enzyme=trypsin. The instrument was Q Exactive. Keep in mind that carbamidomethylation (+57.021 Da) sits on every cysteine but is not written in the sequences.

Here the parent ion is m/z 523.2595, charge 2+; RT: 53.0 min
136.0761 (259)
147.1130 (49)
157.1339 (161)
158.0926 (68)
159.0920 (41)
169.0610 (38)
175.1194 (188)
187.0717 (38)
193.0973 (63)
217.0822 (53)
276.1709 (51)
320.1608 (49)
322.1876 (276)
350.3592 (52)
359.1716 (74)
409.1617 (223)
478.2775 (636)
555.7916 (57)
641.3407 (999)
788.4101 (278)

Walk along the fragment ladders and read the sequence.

Precursor at m/z 523.2595 and 2+, hence neutral mass 1044.504 Da.

Beginning at water plus a proton (19.018), read the y ions from the C-terminus:
y1 175.1194: +156.1016 = R
y2 322.1876: +147.0682 = F
y ion 478.2775: +156.0899 = a mass that would fit R, or G + V
y ion 641.3407: +163.0632 = Y
y ion 788.4101: +147.0694 = F
Step from the final y ion to the whole peptide (MH+): 257.10 = a mass that would fit A + W, or C(+57.02) + P, or E + Q

So far the sequence reads [257.10 Da]FY[156.0899 Da]FR, with masses in place of the unread parts.

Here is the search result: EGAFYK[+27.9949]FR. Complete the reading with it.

The gap of 257.10 is EGA, calculated 257.101.
The gap of 156.0899 is K[+27.9949], calculated 156.090.
The peptide's calculated mass is 1044.503 Da.

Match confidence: 90%
Fragment annotation: immonium Y (136.08), y1-17 (158.09), b2-18 (169.06), y1 (175.12), b2 (187.07), internal-YK[+27.9949] (320.16), y2 (322.19), y3 (478.28), y4 (641.34), y5 (788.41)